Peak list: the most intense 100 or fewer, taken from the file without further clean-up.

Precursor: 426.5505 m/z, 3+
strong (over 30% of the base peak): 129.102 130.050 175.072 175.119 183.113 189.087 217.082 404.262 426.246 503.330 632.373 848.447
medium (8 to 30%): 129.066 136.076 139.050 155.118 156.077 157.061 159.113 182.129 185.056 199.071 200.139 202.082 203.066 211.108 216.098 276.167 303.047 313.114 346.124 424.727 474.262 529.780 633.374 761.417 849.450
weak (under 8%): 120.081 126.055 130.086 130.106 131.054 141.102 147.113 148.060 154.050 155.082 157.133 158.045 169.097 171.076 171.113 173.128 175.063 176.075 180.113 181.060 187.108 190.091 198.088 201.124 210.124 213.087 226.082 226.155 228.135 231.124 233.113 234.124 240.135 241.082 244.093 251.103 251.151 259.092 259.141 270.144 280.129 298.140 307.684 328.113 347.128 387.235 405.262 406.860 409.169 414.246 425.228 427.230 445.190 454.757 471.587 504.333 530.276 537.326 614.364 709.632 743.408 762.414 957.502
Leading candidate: DSQVSEEVKTR (confidence 0.99)
Error: +2.9 ppm; Share of listed intensity explained: 44%; Cleavage: one end was not made by the enzyme
Peak assignments: 175.119 y1 +R, 276.167 y2 +T, 404.262 y3 +K, 503.330 y4 +V, 632.373 y5 +E, 761.417 y6 +E, 848.447 y7 +S, 424.727 y7++, 474.262 y8++ +V, 203.066 b2 +DS, 259.141 y2-NH3, 387.235 y3-NH3, 614.364 y5-H2O, 307.684 y5-H2O++, 743.408 y6-H2O, 529.780 y9-NH3++, 185.056 b2-H2O, 313.114 b3-H2O, 175.072 a2, 328.113 SEE-H2O internal, 346.124 SEE internal, 445.190 VSEE internal, 176.075 a2 isotope, 347.128 SEE internal isotope, 405.262 y3 isotope, 425.228 y7++ isotope, 504.333 y4 isotope, 530.276 y9-NH3++ isotope, 633.374 y5 isotope, 762.414 y6 isotope, 849.450 y7 isotope

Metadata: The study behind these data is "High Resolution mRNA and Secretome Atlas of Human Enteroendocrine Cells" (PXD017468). Species of origin: Homo sapiens. The sample: material: organoid conditioned medium; treatment: forskolin; dose: 10 µM; time: 24 h secretion after 5 days differentiation; extract: 10 kDa filtrate, endogenous peptides. The proteins were cleaved with trypsin. Run on Q Exactive HF, fragmented with HCD.